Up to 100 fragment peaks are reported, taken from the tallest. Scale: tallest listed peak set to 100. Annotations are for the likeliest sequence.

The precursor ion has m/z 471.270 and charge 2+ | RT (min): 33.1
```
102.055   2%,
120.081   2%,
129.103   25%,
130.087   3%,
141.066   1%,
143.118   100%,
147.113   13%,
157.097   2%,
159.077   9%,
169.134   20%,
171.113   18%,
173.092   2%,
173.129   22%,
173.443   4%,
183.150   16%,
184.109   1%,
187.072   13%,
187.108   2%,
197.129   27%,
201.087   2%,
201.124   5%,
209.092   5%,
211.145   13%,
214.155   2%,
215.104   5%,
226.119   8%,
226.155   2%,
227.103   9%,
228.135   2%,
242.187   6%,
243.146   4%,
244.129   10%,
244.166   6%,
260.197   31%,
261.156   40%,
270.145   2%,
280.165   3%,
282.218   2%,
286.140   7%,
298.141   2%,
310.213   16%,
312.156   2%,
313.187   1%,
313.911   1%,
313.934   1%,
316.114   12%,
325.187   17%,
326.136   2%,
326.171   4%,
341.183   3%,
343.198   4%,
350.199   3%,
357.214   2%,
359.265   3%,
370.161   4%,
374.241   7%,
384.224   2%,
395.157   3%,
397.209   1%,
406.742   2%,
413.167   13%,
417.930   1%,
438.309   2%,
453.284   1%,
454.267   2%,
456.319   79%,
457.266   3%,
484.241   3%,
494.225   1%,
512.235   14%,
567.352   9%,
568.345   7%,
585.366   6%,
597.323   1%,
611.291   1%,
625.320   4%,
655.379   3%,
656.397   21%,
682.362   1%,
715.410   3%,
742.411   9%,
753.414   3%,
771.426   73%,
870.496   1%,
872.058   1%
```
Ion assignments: y1 +K = 147.113, y2 +L = 260.197, y3 +V = 359.265, y4 +P = 456.319, y5 +E = 585.366, y6 +A = 656.397, y7 +D = 771.426, y8 +V = 870.496, b2 +AV = 171.113, b3 +D = 286.140, y1-H2O = 129.103, y1-NH3 = 130.087, y2-H2O = 242.187, y4-H2O = 438.309, y5-H2O = 567.352, y7-H2O = 753.414, a2 = 143.118, int. DA-CO = 159.077, int. PV-CO = 169.134, int. AE-CO = 173.092, int. DA = 187.072, int. VD-CO = 187.108, int. PV = 197.129, int. AE = 201.087, int. EP-H2O = 209.092, int. VD = 215.104, int. EP = 227.103, int. AEP = 298.141, int. PVL = 310.213, int. DAE = 316.114, int. EPV = 326.171, int. AEPV = 397.209, int. DAEP = 413.167, imm. E = 102.055
Top candidate: AVDAEPVLK
Assignment confidence: 99%
Other contenders: -
Molecular formula: C42H72N10O14; Intensity explained: 68%; Bond coverage: 8 of 8; Protein match: Suppressor of IKBKE 1 (SIKE1, Q9BRV8); Species: Homo sapiens; Measured neutral mass: 940.525 Da; Stretches of unproven order: none

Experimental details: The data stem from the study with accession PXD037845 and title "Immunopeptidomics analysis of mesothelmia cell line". The biological source of the sample is Homo sapiens. Protease treatment was omitted before the peptides were measured. Spectra were acquired on Orbitrap Fusion.